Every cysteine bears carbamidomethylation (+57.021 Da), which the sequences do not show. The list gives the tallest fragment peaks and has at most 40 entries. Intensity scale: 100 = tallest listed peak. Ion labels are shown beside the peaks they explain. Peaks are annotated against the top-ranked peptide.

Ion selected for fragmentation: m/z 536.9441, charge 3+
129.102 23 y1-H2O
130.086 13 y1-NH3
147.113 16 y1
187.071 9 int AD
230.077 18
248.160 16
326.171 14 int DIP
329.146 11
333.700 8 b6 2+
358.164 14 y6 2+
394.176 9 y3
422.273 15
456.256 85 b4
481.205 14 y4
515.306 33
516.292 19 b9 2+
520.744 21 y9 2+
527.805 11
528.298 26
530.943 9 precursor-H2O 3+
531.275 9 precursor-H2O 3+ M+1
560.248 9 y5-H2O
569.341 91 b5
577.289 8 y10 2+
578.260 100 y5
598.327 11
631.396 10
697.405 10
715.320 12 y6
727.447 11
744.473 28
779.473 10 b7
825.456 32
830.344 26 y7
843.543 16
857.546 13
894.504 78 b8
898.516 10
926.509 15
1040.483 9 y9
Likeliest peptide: RIADIPIDHPSCSK 99%
Modifications: only the fixed ones | Precursor error: +0.9 ppm | Bond coverage: 9 of 13 | Species: Homo sapiens | Residues whose order the peaks leave open: R1-D4, C12-S13

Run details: The specimen is from Homo sapiens. Conditions of this sample: strain: U2OS; treatment: hydroxyurea; time: 2 h; extract: His10-SUMO-2 conjugate purification (denaturing). Digestion enzyme: trypsin. Ion dissociation was performed by HCD.